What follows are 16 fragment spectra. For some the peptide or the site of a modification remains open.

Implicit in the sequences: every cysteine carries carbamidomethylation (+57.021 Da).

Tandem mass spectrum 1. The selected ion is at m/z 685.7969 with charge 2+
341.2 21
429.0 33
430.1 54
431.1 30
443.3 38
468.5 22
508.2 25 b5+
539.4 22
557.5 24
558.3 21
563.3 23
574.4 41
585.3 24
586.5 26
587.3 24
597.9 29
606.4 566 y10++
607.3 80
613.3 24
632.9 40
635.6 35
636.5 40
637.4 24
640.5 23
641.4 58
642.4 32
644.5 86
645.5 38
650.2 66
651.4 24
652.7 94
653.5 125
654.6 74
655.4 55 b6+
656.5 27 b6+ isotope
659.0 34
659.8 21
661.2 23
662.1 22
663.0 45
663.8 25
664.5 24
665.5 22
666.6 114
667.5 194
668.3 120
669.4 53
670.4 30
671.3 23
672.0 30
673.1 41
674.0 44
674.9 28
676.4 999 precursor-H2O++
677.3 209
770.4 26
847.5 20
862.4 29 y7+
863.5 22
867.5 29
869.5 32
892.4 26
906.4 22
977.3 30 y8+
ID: ASPHDM(ox)FSNYGK via the M+1 peak (confidence 0.25)
Neutral mass: 1369.579 Da (M+1 peak)

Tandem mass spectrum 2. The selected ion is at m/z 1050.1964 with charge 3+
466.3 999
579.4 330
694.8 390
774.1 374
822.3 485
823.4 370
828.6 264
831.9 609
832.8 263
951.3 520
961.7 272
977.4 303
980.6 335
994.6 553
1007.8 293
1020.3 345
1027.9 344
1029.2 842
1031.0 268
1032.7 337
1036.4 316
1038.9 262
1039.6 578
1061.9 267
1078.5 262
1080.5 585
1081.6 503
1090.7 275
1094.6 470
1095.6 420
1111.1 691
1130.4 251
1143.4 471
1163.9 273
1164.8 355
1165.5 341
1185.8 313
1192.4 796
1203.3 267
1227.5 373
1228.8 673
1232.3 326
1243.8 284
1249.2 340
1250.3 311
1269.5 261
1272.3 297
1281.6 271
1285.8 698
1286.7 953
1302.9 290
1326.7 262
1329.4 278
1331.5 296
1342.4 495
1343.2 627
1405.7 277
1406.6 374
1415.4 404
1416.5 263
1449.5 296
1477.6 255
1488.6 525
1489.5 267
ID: unassigned
Neutral mass: 3147.567 Da

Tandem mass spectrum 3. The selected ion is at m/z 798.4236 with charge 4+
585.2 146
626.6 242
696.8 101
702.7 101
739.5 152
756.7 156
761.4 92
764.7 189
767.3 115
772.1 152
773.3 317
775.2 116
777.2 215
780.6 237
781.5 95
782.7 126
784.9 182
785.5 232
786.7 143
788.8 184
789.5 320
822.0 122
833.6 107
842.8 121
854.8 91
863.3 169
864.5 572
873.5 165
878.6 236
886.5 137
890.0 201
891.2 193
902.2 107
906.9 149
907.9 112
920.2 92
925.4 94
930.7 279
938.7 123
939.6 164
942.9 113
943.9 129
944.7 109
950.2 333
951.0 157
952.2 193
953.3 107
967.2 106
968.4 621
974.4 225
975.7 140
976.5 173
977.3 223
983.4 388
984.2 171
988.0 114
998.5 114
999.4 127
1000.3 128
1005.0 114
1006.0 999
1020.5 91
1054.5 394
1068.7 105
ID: none found
Neutral mass: 3189.665 Da

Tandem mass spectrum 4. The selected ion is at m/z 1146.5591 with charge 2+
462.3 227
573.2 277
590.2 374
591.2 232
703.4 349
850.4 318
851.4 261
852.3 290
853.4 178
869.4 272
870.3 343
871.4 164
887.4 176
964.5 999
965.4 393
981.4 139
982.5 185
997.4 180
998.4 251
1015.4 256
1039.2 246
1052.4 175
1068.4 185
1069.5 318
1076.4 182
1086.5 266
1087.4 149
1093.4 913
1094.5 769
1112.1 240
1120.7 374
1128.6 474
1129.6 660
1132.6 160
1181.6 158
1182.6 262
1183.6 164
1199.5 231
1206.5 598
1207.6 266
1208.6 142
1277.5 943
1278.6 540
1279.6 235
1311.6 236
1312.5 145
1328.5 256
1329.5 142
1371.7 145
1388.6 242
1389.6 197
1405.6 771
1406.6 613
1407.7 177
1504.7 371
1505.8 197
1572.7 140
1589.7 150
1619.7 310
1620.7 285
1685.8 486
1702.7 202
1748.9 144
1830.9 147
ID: no reliable match
Neutral mass: 2291.104 Da

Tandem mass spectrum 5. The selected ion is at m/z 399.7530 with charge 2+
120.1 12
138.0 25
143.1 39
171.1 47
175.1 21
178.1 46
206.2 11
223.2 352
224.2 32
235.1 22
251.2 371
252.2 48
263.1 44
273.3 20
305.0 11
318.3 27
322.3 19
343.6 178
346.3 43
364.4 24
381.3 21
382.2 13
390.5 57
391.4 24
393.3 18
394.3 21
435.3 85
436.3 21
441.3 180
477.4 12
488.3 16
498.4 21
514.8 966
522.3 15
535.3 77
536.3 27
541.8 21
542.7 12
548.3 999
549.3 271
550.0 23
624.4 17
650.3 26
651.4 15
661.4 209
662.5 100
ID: no reliable match
Neutral mass: 797.491 Da

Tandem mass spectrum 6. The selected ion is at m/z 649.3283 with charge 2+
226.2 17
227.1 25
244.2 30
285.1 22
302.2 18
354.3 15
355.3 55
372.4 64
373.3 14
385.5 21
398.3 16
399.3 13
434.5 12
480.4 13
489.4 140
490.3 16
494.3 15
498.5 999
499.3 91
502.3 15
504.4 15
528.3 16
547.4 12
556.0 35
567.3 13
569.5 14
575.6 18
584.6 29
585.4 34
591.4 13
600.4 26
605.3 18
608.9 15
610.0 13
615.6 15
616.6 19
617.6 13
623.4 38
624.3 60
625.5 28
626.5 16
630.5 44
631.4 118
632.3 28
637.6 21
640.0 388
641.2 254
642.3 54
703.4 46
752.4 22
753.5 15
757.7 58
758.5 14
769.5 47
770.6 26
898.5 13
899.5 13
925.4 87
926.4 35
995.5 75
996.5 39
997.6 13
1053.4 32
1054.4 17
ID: none found
Neutral mass: 1296.642 Da

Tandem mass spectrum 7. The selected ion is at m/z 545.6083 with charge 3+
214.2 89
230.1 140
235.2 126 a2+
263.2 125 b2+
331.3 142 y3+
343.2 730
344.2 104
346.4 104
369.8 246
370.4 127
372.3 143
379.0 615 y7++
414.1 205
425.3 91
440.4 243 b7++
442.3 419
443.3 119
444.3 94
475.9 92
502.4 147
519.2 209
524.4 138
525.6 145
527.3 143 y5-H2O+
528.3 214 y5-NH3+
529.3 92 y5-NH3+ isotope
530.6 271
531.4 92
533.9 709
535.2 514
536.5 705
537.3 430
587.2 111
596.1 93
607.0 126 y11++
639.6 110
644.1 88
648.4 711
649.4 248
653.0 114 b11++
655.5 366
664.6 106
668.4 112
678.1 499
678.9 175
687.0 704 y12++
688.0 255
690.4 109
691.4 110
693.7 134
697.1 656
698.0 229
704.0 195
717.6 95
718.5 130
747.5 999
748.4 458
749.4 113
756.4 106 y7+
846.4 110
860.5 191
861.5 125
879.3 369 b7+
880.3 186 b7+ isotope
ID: YVCFHATPNTIVGR (confidence 0.50)
Neutral mass: 1633.803 Da

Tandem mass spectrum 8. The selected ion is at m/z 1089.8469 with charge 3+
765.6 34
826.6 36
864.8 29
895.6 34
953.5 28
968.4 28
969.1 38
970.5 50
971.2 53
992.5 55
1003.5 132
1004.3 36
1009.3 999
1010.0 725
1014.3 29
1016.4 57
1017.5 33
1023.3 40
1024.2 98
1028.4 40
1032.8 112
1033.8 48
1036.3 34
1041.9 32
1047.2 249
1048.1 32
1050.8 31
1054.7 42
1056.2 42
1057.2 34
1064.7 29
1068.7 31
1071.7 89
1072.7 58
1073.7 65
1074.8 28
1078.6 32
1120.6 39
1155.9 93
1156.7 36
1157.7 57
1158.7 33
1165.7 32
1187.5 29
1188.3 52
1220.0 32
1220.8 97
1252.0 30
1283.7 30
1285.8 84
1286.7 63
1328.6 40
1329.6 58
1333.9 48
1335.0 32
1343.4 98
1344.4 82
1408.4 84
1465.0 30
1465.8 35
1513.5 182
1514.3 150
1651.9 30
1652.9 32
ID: unknown
Neutral mass: 3266.519 Da

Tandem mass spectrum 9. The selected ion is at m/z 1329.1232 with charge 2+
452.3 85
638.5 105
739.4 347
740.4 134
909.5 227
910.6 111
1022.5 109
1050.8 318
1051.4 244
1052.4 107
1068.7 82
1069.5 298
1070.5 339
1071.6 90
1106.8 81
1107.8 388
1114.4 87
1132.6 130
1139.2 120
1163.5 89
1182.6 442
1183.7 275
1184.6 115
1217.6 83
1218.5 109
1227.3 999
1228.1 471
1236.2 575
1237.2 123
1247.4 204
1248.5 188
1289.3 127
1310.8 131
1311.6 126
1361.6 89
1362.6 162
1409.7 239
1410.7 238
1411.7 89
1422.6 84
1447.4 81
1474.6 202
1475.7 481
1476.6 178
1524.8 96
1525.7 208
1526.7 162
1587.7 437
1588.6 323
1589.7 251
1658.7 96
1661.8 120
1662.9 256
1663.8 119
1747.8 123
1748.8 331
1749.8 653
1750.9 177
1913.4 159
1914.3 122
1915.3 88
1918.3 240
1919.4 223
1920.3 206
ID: unidentified
Neutral mass: 2656.232 Da

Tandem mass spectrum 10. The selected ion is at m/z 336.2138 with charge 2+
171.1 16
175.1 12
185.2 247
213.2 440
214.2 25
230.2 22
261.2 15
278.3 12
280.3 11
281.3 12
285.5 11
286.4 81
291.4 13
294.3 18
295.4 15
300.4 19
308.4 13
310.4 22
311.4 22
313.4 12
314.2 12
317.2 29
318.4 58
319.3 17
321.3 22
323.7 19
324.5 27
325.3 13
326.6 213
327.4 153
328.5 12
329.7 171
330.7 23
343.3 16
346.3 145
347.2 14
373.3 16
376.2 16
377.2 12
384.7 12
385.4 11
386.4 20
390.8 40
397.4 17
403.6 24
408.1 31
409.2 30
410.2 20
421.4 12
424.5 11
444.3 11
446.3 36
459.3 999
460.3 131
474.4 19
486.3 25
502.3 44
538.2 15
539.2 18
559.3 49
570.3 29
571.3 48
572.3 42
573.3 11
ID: no reliable match
Neutral mass: 670.413 Da

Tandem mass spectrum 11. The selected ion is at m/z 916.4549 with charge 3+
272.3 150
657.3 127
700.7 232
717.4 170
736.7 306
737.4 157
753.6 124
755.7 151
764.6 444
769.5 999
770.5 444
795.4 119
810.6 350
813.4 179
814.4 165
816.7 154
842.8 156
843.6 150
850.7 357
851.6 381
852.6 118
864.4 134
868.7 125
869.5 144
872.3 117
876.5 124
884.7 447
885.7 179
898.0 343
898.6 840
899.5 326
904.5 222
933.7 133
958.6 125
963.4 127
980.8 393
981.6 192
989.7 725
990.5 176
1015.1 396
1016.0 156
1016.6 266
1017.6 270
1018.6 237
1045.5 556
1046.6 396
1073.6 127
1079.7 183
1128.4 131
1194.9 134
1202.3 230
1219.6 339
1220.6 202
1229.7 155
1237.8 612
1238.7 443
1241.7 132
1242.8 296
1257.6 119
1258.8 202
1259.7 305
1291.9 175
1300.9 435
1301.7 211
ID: no reliable match
Neutral mass: 2746.343 Da

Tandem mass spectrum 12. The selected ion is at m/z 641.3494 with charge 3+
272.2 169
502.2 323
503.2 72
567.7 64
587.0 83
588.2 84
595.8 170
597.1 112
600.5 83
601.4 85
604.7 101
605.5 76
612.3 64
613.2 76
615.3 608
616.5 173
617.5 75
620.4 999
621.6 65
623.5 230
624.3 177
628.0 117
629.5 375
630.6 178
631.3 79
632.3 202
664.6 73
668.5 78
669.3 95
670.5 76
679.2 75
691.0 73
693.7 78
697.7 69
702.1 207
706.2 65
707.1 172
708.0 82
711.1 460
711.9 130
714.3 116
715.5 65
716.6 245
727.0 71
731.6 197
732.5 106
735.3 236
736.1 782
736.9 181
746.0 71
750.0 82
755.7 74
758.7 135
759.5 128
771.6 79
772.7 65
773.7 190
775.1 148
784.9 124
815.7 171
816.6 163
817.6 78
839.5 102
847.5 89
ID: unidentified
Neutral mass: 1921.026 Da

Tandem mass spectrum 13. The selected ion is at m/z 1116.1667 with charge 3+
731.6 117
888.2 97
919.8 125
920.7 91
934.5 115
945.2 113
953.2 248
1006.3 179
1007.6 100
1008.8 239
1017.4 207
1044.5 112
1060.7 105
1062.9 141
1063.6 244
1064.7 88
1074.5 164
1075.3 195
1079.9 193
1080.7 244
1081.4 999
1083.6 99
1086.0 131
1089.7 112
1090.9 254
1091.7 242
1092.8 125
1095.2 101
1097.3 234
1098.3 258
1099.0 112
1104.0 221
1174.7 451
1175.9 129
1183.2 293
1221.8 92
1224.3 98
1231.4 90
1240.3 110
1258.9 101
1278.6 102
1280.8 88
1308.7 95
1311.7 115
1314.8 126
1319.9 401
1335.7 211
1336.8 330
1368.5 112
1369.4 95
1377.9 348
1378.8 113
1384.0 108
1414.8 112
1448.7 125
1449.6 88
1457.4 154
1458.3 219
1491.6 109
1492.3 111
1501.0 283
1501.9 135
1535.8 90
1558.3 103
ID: unknown
Neutral mass: 3345.478 Da

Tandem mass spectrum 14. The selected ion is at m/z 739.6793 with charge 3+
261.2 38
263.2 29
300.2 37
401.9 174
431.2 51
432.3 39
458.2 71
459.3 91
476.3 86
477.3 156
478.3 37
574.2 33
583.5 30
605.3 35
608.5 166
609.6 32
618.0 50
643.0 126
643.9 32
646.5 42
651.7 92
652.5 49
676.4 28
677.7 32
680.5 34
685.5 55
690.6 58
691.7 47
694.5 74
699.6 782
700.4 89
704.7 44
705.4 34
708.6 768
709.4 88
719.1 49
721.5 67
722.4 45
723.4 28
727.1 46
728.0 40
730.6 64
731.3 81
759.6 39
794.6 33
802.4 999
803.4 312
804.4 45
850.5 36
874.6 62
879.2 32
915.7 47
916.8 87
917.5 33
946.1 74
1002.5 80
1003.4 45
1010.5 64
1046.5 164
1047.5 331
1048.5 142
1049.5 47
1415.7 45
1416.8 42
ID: unidentified
Neutral mass: 2216.016 Da

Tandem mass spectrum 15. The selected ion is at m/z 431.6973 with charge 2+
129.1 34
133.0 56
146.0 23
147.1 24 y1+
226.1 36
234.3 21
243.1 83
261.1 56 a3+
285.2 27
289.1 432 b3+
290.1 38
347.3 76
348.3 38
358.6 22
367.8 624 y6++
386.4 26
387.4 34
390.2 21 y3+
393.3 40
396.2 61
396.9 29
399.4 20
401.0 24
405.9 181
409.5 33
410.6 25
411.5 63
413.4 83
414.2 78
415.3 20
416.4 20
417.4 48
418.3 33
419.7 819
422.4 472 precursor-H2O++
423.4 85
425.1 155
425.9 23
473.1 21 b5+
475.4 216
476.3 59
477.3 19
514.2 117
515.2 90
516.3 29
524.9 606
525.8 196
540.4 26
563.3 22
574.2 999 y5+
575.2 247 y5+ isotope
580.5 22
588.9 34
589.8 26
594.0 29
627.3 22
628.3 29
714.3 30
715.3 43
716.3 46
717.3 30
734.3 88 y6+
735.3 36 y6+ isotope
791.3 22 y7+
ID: AGCPSGWK (confidence 0.90)
Mods: only the fixed ones; Matched intensity: 43%; Neutral mass: 861.380 Da

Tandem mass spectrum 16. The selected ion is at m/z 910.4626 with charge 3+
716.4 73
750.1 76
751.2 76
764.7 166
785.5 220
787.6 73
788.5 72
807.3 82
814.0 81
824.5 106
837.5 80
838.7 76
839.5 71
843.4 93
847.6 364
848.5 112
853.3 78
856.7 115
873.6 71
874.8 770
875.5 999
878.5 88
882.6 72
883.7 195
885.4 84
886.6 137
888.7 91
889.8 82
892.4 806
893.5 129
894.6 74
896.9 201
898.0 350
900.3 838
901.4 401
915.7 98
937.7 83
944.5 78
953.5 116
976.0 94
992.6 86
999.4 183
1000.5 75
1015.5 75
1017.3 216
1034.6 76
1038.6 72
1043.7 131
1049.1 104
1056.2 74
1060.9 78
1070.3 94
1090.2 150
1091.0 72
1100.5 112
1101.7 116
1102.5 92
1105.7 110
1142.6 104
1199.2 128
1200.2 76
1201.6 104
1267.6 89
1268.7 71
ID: unassigned
Neutral mass: 2728.366 Da

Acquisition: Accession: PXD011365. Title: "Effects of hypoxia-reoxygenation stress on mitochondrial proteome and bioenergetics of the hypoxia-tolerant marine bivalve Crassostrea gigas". Taxonomy: Magallana gigas. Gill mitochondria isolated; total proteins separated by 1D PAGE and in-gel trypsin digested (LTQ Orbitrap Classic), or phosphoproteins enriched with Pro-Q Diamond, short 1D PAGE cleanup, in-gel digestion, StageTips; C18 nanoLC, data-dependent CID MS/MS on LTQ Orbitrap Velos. Protease for the digest: trypsin. MS2 resolution: low (0.5 m/z tolerance).